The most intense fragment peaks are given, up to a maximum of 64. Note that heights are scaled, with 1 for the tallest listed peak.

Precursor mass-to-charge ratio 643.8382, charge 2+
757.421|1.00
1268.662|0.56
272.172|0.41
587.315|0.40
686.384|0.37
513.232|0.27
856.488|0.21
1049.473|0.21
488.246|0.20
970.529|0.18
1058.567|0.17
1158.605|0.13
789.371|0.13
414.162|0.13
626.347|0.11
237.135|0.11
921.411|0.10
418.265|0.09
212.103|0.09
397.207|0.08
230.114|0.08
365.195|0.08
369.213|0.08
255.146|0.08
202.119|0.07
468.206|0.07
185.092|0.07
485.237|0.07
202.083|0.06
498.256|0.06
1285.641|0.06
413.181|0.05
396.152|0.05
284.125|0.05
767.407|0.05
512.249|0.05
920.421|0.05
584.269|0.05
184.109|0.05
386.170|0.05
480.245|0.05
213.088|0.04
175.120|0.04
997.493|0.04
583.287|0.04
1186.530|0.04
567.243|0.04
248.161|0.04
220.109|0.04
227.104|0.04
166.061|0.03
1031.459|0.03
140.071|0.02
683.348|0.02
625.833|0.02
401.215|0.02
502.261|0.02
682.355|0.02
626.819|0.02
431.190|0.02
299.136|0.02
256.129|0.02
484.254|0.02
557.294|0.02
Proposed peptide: QTSNVAVVSEPR - 99%
PTMs: none
Calculated monoisotopic mass: 1285.6626 Da
Precursor mass error: -0.6 ppm
Cleavages seen: 11 of 11
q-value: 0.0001
Protein match: non-specific serine/threonine protein kinase (LOC113501576, A0A7E5WD53)
Protein positions: 492-503
Species: Trichoplusia ni
Precursor neutral mass: 1285.662 Da
Order not fixed by the main ion series: none
Fragment matches: 175.120 y(1); 272.172 y(2); 401.215 y(3); 488.246 y(4); 587.315 y(5); 686.384 y(6); 757.421 y(7); 856.488 y(8); 970.529 y(9); 1158.605 y(11); 230.114 b(2); 431.190 b(4); 255.146 y(2)-NH3; 212.103 b(2)-H2O; 213.088 b(2)-NH3; 299.136 b(3)-H2O; 413.181 b(4)-H2O; 414.162 b(4)-NH3; 512.249 b(5)-H2O; 513.232 b(5)-NH3; 583.287 b(6)-H2O; 584.269 b(6)-NH3; 682.355 b(7)-H2O; 997.493 b(10)-H2O; 202.119 a(2); 202.083 internal-SN; 227.104 internal-EP

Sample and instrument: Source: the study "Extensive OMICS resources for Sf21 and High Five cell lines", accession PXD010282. Organisms in this study: Spodoptera frugiperda and Trichoplusia ni. Conditions of this sample: strain: High Five; material: cells; extract: tryptic peptides, high pH reversed-phase prefractionated; method: MaxQuant Andromeda peak list, HCD FTMS. Proteins were cut into peptides with trypsin. Fragments with a clear isotope pattern were recalculated as singly charged ions.